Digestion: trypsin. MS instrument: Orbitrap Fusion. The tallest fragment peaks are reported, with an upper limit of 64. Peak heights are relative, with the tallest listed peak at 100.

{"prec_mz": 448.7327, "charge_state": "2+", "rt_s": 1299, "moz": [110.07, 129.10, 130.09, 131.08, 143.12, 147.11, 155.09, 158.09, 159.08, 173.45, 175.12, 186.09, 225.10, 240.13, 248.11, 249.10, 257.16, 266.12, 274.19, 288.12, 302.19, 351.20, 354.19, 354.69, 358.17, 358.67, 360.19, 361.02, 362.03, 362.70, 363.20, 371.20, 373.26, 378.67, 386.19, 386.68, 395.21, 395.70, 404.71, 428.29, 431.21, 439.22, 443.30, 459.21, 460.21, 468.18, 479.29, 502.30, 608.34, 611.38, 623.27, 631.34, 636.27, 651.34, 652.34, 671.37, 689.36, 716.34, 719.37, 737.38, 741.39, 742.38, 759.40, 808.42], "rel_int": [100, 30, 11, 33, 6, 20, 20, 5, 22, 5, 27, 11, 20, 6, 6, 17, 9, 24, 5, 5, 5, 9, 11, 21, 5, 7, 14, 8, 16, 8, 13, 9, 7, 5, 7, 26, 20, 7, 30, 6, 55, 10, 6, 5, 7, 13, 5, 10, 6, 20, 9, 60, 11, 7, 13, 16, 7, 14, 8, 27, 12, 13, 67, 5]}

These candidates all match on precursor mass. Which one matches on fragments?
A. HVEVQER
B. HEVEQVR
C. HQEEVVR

Option C: HQEEVVR.

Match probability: 99%
Identified fragments: 110.07: H immonium; 158.09: y1-NH3; 175.12: y1; 248.11: b2-H2O; 249.10: b2-NH3; 257.16: y2-NH3; 266.12: b2; 274.19: y2; 371.20: y6-H2O(2+); 373.26: y3; 502.30: y4; 623.27: b5; 631.34: y5; 741.39: y6-H2O; 759.40: y6
Another precursor seems to contribute: SAEEKGFK (2+), giving 147.11: y1; 159.08: b2; 288.12: b3; 351.20: y3; 479.29: y4; 737.38: y6; 808.42: y7